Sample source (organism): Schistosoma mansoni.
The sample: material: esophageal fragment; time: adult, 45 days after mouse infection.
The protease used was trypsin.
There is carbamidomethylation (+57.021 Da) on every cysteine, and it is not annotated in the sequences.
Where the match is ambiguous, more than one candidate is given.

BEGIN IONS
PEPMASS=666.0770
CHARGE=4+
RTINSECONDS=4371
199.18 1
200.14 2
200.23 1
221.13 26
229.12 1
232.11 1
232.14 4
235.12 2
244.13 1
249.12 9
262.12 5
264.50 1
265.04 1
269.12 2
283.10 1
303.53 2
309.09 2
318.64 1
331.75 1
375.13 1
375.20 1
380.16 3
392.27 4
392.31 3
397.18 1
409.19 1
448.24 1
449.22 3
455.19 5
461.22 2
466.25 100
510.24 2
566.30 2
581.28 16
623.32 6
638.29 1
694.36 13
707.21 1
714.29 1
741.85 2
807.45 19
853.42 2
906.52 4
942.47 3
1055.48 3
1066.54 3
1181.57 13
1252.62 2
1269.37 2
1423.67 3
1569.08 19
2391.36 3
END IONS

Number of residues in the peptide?
25 residues in total.

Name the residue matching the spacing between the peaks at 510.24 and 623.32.
The residue mass of leucine or isoleucine (L/I) is 113.08, which matches the gap of 113.08.

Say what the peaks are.
a(2) (221.13), int. LD (229.12), y(2) (232.14), int. PH (235.12), int. TAA (244.13), b(2) (249.12), int. FN (262.12), int. PGN (269.12), int. DCV (375.13), int. FNI (375.20), int. FFN (409.19), y(4)-H2O (448.24), y(4)-NH3 (449.22), int. PGNAD (455.19), y(4) (466.25), b(4) (510.24), y(5) (581.28), b(5) (623.32), y(6) (694.36), y(7) (807.45), b(7)-H2O (853.42), y(8) (906.52), b(8) (942.47), y(9) (1066.54), y(10) (1181.57), y(11) (1252.62), y(13) (1423.67)

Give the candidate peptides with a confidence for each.
TFFNIFTAAAGPGNADCVILDPHGR
Match probability: 99%

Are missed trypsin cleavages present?
None were missed.

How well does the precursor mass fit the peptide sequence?
Theoretical m/z 666.0774; mass error -0.6 ppm.